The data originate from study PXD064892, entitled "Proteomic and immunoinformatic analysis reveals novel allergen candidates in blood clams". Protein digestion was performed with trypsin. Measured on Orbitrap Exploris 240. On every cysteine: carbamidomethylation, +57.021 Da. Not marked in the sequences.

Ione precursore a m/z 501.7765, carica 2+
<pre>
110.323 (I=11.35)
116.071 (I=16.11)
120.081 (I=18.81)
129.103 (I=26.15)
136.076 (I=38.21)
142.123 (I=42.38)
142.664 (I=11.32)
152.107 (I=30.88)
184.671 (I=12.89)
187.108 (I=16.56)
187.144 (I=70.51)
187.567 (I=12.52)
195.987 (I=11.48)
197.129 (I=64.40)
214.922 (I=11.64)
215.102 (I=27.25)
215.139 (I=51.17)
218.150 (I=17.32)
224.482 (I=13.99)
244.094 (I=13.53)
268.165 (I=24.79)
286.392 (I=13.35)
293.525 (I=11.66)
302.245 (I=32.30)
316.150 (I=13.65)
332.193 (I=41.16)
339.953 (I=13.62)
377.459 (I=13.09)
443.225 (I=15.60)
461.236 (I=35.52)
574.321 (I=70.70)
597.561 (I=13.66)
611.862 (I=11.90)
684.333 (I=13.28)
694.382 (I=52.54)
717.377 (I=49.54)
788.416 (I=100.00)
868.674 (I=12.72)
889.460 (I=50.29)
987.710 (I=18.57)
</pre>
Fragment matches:
y2	218.150
y3	332.193
y4	461.236
y5	574.321
y6	717.377
y7	788.416
y8	889.460
b2	215.139
y1-H2O	129.103
y4-H2O	443.225
b2-H2O	197.129
b3-H2O	268.165
a2	187.144
internal AE(+14.02)-CO	187.108
internal AE(+14.02)	215.102
internal EN	244.094
internal TAE(+14.02)	316.150
Potential peptides:
* LTAE(+14.02)IENAK	very likely, 90%
Chemical formula: C43H75N11O16
Share of listed intensity explained: 61%